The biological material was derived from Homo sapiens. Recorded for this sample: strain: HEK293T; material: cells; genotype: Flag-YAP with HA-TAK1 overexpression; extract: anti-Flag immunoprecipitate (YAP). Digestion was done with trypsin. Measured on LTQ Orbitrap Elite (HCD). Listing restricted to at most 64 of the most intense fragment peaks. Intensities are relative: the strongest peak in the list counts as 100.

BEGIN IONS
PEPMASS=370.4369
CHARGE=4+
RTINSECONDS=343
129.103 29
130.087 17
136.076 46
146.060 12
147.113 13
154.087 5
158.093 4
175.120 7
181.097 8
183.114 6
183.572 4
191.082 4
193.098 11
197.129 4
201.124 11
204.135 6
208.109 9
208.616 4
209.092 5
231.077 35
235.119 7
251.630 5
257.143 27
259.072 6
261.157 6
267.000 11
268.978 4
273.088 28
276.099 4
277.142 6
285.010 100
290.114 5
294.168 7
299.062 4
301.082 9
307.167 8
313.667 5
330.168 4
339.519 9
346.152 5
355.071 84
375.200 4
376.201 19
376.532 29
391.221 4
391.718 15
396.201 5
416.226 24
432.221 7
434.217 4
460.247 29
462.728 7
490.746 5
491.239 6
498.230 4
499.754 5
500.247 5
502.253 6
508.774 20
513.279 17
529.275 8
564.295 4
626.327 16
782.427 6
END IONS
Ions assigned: 147.113: y1 +K, 204.135: y2 +G, 261.157: y3 +G, 375.200: y5 +GG, 432.221: y6 +G, 529.275: y7 +P, 626.327: y8 +P, 313.667: y8^2+, 782.427: y9 +R, 391.718: y9^2+, 460.247: y10^2+ +H, 307.167: y10^3+, 508.774: y11^2+ +P, 339.519: y11^3+, 129.103: y1-18, 130.087: y1-17, 564.295: y12-17^2+, 391.221: int PHR, 136.076: imm Y
Candidate: NGYQPHRPPGGGGGK [confident, 99%]
Monoisotopic mass: 1477.7175 Da
Precursor error: +0.7 ppm
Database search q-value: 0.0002
Protein match: 7SK snRNA methylphosphate capping enzyme (MEPCE, Q7L2J0)
Protein positions: 134-148
Neutral mass: 1477.718 Da
Order taken from the database: N1-Q4